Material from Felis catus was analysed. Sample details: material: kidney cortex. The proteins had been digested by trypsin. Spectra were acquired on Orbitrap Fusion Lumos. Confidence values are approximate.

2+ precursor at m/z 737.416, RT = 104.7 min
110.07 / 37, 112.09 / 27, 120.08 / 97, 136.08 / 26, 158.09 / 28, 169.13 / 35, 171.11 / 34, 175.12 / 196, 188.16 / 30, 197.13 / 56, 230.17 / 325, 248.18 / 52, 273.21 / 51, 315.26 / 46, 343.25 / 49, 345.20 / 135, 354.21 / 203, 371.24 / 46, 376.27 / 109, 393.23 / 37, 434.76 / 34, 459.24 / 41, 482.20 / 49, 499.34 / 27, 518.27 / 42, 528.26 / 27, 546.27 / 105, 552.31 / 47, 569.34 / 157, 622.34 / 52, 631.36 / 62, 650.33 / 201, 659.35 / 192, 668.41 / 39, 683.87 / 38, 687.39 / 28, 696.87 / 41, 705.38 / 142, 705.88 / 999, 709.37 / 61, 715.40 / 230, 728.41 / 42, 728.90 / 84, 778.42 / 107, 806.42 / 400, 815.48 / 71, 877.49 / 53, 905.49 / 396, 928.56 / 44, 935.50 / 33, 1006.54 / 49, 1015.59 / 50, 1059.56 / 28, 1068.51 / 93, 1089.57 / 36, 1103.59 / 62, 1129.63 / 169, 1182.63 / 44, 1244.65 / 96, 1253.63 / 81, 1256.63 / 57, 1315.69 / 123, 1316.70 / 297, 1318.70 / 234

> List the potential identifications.
[TMT6plex]-DNSLFVPTPVR
Confidence: 99%

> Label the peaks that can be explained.
R-NH3 immonium = 112.09, F immonium = 120.08, y_1-NH3 = 158.09, y_1 = 175.12, tag ion = 230.17, b_1 = 345.20, y_3-NH3 = 354.21, y_3 = 371.24, b_2 = 459.24, a_3 = 518.27, b_3-H2O = 528.26, b_3 = 546.27, y_5-NH3 = 552.31, y_5 = 569.34, a_4 = 631.36, b_4 = 659.35, y_6 = 668.41, precursor-H2O(2+) = 728.41, precursor-NH3(2+) = 728.90, a_5 = 778.42, b_5 = 806.42, y_7 = 815.48, a_6 = 877.49, b_6 = 905.49, y_8 = 928.56, y_9 = 1015.59, b_8 = 1103.59, y_10 = 1129.63, b_9-H2O = 1182.63

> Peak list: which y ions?
y1, y3, y5, y6, y7, y8, y9 and y10.

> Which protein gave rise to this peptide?
Phytanoyl-CoA dioxygenase domain-containing protein 1 (PHYHD1, A0ABI8AJ49), residues 222 to 232.

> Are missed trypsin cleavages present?
Missed cleavages: none.